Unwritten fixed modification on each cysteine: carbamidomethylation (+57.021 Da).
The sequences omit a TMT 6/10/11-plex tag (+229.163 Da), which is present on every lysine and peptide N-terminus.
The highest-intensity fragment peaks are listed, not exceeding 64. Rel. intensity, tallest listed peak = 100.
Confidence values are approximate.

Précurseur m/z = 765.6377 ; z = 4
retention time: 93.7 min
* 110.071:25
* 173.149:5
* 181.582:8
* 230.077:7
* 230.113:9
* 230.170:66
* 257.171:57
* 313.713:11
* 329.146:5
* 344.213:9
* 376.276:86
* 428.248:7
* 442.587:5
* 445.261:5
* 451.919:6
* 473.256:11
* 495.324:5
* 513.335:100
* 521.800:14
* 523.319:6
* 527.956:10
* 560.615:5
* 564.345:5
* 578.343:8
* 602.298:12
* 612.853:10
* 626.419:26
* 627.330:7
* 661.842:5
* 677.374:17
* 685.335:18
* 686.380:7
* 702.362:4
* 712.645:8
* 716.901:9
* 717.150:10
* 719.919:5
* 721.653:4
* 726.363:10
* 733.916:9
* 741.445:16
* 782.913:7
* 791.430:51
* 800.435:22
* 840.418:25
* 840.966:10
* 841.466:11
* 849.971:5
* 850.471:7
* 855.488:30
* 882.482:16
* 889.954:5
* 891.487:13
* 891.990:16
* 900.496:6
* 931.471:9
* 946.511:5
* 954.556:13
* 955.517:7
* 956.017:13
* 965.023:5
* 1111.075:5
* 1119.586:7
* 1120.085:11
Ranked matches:
1. NEET(+79.97)KLS(+79.97)EIDVTQVNDIHK (prob. 0.95)
Modifications: phosphorylation on T4 and phosphorylation on S7
Chemical formula: C117[13C]12H216N29[15N]3O48P2
Theoretical neutral mass: 3058.5234 Da
Intensity explained: 62%
Backbone bonds with an ion: 10 of 18
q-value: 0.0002
Protein: Telomere repeat-binding zinc finger protein (PF3D7_1209300, Q7KQK4)
Taxon: Plasmodium falciparum
Observed mass: 3058.522 Da
Peak labels: {"y1": 376.28, "y2": 513.34, "y2²⁺": 257.17, "y3": 626.42, "y3²⁺": 313.71, "y4": 741.45, "y5": 855.49, "y5²⁺": 428.25, "y6": 954.56, "b1": 344.21, "b2": 473.26, "b3": 602.30, "b6²⁺": 627.33, "y2-H2O": 495.32, "b4-H3PO4": 685.34, "b5-H3PO4²⁺": 521.80, "b6-H3PO4²⁺": 578.34, "b7-H3PO4²⁺": 661.84, "b8-H3PO4²⁺": 726.36, "b10-H3PO4²⁺": 840.42, "b11-H3PO4²⁺": 889.95, "a2": 445.26, "internal-ND": 230.08, "internal-TQ": 230.11, "internal-VND": 329.15, "Imm-H": 110.07, "tag ion": 230.17}

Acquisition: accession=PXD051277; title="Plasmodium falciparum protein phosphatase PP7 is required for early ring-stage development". The sample was obtained from Plasmodium falciparum 3D7. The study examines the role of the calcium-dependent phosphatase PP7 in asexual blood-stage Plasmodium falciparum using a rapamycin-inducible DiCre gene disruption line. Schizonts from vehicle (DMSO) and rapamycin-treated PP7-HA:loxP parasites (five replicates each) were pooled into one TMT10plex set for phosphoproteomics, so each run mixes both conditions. Conditions of this sample: strain: 3D7 DiCre PP7-HA:loxP; material: schizonts (saponin-lysed parasite pellet); medium: RPMI 1640 with Albumax II in human erythrocytes; extract: SMOAC phosphopeptide enrichment, basic reversed-phase fractionation; tmt channels: vehicle (DMSO) vs rapamycin-induced PP7 disruption, 5 each; fraction: fraction 4. The proteins had been digested by trypsin. Run on Orbitrap Eclipse, fragmented with HCD.